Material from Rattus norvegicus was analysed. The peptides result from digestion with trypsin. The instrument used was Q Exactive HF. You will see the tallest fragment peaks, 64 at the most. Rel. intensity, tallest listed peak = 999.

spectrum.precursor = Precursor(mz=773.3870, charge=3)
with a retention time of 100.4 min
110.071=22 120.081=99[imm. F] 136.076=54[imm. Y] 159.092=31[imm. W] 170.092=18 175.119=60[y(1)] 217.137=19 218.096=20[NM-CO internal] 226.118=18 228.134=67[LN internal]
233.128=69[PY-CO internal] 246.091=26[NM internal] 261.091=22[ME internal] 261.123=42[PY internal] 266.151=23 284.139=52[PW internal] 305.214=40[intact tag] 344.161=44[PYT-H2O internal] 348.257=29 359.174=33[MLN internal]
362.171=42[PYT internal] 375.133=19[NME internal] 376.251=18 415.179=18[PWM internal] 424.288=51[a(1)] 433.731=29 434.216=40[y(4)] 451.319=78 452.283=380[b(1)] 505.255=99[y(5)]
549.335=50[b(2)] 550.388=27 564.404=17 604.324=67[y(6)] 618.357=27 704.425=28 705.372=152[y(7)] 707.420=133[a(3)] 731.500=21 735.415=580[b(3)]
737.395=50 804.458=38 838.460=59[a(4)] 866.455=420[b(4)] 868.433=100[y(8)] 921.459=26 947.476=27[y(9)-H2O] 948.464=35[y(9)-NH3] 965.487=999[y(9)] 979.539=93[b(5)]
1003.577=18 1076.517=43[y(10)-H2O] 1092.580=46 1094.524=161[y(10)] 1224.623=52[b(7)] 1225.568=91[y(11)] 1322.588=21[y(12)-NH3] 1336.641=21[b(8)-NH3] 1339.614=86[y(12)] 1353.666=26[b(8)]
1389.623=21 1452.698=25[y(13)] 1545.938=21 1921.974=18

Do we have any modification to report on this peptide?
Yes; a TMTpro tag on the N-terminus.

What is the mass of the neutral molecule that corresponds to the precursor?
Subtract 1.00728 from the m/z and multiply the result by 3: 2317.139 Da.

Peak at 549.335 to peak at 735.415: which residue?
The residue mass of tryptophan (W) is 186.079, which matches the gap of 186.080.

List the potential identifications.
[TMTpro]-FPWMLNMEPYTVAGMAR
Match probability: 99%
Next best: -